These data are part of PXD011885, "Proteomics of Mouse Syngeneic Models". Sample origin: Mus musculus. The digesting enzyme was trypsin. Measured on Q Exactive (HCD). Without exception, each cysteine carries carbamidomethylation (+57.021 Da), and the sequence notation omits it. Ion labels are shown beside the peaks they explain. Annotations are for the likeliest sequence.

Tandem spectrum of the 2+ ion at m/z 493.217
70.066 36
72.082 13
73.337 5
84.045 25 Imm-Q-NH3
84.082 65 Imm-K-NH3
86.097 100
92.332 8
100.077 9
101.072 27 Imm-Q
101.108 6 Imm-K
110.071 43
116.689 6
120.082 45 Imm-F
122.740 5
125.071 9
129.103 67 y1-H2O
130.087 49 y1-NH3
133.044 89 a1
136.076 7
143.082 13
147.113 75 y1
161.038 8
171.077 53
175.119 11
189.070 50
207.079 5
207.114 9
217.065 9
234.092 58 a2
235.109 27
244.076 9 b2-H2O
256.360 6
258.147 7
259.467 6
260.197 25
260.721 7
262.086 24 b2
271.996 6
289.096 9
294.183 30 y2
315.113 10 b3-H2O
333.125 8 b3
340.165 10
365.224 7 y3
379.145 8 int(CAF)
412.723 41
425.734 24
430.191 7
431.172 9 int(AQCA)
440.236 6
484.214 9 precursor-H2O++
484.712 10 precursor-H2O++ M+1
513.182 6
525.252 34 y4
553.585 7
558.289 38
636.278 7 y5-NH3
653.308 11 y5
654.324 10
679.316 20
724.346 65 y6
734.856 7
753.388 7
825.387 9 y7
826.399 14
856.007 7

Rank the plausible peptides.
CTAQCAFK
How sure: 99%